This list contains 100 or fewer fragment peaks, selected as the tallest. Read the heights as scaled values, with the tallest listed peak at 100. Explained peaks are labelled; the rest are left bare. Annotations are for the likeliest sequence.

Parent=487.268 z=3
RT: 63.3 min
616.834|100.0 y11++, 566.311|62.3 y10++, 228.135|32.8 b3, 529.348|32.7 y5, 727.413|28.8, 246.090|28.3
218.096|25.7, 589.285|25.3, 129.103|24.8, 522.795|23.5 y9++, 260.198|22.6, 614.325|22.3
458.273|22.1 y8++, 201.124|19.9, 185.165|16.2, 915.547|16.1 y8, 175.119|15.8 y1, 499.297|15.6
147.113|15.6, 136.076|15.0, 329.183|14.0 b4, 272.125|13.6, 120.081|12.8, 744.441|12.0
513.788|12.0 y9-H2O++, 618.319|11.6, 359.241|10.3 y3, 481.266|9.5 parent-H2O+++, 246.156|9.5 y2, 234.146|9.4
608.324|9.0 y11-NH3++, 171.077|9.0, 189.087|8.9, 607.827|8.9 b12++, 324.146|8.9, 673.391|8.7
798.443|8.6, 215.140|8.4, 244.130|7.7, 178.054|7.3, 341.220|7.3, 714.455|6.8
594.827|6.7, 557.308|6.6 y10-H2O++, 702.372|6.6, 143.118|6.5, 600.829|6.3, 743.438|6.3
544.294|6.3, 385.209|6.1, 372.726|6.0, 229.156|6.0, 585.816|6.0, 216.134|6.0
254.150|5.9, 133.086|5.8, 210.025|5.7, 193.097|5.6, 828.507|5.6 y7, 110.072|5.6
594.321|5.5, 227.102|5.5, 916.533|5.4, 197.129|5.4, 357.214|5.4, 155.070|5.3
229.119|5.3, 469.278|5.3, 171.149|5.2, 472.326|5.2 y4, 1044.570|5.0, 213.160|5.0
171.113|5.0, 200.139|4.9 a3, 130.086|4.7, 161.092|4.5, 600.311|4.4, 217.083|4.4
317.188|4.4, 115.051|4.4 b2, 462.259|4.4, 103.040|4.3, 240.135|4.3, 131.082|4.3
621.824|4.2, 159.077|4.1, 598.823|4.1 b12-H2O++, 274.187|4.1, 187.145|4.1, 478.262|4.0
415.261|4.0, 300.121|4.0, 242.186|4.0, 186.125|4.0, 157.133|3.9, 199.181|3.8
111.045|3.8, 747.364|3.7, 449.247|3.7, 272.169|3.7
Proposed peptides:
* GGITSESNK[Carbamidomethyl]GLIAR	fair
Neutral mass: 1458.782 Da

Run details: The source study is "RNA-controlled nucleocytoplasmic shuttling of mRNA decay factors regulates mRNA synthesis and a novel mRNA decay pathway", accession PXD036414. organism=Saccharomyces cerevisiae. FLAG-tagged Xrn1 interactome affinity purified from yeast, separated by SDS-PAGE, in-gel trypsin digestion, LC-MS/MS on Q Exactive. Sample conditions: treatment: anti-FLAG pull-down (bait Xrn1-FLAG); extract: SDS-PAGE in-gel tryptic digest. The digesting enzyme was trypsin. Instrument: Q Exactive (fragmentation by HCD).